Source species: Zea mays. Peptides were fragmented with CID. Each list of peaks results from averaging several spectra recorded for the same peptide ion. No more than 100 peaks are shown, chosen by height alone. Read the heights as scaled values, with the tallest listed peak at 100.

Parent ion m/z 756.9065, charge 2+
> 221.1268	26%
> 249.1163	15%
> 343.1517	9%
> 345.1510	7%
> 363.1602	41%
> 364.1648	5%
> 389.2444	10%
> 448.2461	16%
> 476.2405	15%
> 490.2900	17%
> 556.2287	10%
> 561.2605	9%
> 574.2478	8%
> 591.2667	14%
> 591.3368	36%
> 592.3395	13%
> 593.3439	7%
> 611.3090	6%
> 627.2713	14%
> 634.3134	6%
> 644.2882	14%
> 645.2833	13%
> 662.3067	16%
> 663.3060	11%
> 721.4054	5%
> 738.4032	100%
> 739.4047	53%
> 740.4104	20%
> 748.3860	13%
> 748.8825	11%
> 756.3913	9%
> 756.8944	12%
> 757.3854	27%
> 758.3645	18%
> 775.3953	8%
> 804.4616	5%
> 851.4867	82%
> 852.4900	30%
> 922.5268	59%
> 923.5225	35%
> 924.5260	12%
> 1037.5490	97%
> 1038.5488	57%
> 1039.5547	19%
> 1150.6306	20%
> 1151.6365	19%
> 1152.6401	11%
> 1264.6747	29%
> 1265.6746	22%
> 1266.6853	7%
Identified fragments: 389.2444 = y3 | 490.2900 = y4 | 591.3368 = y5 | 738.4032 = y6 | 851.4867 = y7 | 922.5268 = y8 | 1037.5490 = y9 | 1150.6306 = y10 | 1264.6747 = y11 | 249.1163 = b2 | 363.1602 = b3 | 476.2405 = b4 | 591.2667 = b5 | 662.3067 = b6 | 775.3953 = b7 | 345.1510 = b3-18 | 574.2478 = b5-17 | 644.2882 = b6-18 | 645.2833 = b6-17 | 221.1268 = a2 | 448.2461 = a4 | 634.3134 = a6 | 748.3860 = prec-17(2+) | 756.8944 = prec(2+) | 343.1517 = internal NLD | 364.1648 = b3 M+1 | 592.3395 = y5 M+1 | 593.3439 = y5 M+2 | 663.3060 = b6 M+1 | 739.4047 = y6 M+1 | 740.4104 = y6 M+2 | 748.8825 = prec-17(2+) M+1 | 852.4900 = y7 M+1 | 923.5225 = y8 M+1 | 924.5260 = y8 M+2 | 1038.5488 = y9 M+1 | 1039.5547 = y9 M+2 | 1151.6365 = y10 M+1 | 1152.6401 = y10 M+2 | 1265.6746 = y11 M+1 | 1266.6853 = y11 M+2
Call: TFNLDALFTTLTR
Confidence: firm, 99%
Other possibilities: none
Mods: none
Matched intensity: 91%
Cleavages seen: 9 of 12